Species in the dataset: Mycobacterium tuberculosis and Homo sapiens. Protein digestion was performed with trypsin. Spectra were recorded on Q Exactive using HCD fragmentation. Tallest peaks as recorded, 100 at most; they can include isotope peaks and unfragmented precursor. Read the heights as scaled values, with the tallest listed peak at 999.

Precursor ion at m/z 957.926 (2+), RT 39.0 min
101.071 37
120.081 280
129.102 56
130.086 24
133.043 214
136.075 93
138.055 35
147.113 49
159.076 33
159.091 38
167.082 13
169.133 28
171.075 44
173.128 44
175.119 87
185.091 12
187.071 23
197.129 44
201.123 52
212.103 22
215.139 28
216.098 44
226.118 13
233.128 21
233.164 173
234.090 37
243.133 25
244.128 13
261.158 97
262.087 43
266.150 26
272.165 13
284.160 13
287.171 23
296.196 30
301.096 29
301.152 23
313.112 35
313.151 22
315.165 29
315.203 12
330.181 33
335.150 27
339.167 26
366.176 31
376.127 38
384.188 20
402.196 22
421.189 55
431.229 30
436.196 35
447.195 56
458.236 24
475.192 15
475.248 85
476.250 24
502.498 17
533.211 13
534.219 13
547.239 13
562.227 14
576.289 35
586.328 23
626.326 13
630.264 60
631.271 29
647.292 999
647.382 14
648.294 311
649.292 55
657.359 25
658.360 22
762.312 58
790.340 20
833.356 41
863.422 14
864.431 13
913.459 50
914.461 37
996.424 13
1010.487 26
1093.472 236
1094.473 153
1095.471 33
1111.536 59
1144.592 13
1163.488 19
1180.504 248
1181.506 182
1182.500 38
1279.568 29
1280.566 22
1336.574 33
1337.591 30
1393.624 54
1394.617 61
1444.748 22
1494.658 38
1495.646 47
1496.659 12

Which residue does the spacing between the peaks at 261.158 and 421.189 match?
They sit 160.031 apart, and that matches cysteine (C) with carbamidomethylation (residue mass 160.031).

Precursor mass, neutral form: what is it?
1913.837 Da, where the mass equals 2 times (m/z − 1.00728).

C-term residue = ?
Arginine (R)

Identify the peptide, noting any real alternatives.
FLC(+57.02)TGGVSPYADPNTC(+57.02)R (99%)

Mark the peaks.
y1 175.119, y2 335.150, y3 436.196, y5 647.292, y6 762.312, y7 833.356, y8 996.424, y9 1093.472, y9++ 547.239, y10 1180.504, y11 1279.568, y13 1393.624, y14 1494.658, b2 261.158, b3 421.189, y4-NH3 533.211, y5-NH3 630.264, y10-NH3 1163.488, a2 233.164, internal-TG 159.076, internal-SP-H2O 167.082, internal-SP 185.091, internal-AD 187.071, internal-PN 212.103, internal-NT 216.098, internal-GVS-H2O 226.118, internal-C(+57.02)T-CO 234.090, internal-GVS 244.128, internal-C(+57.02)T 262.087, internal-VSP-H2O 266.150, internal-VSP 284.160, internal-GGVS 301.152, internal-PNT 313.151, internal-TGGV 315.165, internal-NTC(+57.02) 376.127, imm F 120.081, imm C(cam) 133.043, imm Y 136.075, y5-NH3 iso1 631.271, y5 iso1 648.294, y5 iso2 649.292, y9 iso1 1094.473, y9 iso2 1095.471, y10 iso1 1181.506, y10 iso2 1182.500, y11 iso1 1280.566, y13 iso1 1394.617

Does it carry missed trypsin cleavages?
There are none.

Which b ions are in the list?
b2 and b3.

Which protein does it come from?
Complement factor B (CFB, P00751, Homo sapiens), residues 680 to 696.

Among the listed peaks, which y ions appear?
y1, y2, y3, y5, y6, y7, y8, y9, y10, y11, y13 and y14.